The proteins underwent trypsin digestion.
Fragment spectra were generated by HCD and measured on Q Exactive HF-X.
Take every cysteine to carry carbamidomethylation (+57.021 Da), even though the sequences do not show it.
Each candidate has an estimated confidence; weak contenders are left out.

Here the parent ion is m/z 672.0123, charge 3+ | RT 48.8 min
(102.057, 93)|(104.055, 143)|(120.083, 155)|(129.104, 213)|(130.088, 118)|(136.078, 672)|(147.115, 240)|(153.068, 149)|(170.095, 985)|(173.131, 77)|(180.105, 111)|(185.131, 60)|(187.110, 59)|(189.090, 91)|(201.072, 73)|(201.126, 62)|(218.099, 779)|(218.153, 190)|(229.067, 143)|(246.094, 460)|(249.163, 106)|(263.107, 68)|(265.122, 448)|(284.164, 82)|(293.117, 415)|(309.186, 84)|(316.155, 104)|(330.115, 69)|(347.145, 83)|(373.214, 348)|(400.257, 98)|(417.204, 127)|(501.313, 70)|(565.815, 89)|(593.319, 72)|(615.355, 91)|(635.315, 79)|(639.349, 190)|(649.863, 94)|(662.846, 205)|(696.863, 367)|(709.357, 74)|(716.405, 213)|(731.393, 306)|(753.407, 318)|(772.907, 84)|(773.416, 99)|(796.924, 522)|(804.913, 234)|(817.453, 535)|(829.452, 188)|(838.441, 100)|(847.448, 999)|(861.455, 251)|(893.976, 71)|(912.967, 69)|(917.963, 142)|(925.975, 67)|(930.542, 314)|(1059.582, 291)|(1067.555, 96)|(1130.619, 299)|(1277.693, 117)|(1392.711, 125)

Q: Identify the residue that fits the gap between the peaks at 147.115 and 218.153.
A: The gap comes to 71.038. The residue that fits is alanine (A), residue mass 71.037.

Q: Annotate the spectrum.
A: 147.115 y1; 218.153 y2; 417.204 y7^2; 593.319 y10^2; 649.863 y11^2; 731.393 y12^2; 804.913 y13^2; 861.455 y14^2; 925.975 y15^2; 293.117 b2; 129.104 y1-18; 130.088 y1-17; 201.126 y2-17; 772.907 y13-64^2; 829.452 y14-64^2; 893.976 y15-64^2; 1392.711 b11-17; 696.863 b11-17^2; 265.122 a2; 102.057 E immonium; 104.055 M immonium; 136.078 Y immonium; 773.416 y13-64^2 M+1

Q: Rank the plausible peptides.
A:
  YEIM[Oxidation]YIVRPDIEEEAK - 0.99

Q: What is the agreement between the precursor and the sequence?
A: Compared with the calculated m/z (671.9994), the error amounts to +19.1 ppm.

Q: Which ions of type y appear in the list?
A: y1, y2, y7, y10, y11, y12, y13, y14 and y15.